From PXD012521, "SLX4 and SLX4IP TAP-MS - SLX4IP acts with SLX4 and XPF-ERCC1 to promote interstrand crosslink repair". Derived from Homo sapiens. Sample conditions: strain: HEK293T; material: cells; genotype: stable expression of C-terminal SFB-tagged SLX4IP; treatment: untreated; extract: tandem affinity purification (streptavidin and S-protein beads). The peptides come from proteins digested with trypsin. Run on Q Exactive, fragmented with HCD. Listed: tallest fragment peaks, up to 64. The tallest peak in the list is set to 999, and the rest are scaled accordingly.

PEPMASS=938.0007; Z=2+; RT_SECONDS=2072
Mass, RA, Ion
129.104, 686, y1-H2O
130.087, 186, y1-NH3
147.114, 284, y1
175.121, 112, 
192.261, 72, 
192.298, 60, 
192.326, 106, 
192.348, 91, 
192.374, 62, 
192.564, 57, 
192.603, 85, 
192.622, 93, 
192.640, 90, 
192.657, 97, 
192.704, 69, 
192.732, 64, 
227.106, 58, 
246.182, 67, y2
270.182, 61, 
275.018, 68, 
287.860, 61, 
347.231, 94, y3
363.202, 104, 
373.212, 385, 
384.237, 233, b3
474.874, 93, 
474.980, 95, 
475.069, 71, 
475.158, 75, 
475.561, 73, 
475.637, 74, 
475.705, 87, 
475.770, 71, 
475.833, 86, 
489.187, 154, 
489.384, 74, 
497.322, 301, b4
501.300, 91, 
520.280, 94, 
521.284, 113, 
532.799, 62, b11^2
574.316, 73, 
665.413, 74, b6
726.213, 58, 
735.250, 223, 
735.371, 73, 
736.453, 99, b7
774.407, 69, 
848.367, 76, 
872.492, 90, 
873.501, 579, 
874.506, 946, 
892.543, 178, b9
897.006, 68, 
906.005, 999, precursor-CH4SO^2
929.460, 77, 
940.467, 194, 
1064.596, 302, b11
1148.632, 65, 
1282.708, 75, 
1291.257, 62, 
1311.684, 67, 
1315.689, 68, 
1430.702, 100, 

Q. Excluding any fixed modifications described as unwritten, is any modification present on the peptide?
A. Yes, it is modified: oxidation on M12 and oxidation on M14.

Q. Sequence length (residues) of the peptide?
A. Number of residues: 18.

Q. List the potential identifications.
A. LNRLPAAGVGDM[Oxidation]VM[Oxidation]ATVK
Conf.: 0.99

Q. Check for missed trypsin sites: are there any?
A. 1 missed, following R3.

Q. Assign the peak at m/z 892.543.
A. That's b9 at m/z 892.543, in other words the first 9 residues (LNRLPAAGV), charge 1+.

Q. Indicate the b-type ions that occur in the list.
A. b3, b4, b6, b7, b9 and b11.

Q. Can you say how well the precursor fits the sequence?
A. The m/z calculates to 937.9950, so the error is +6.1 ppm.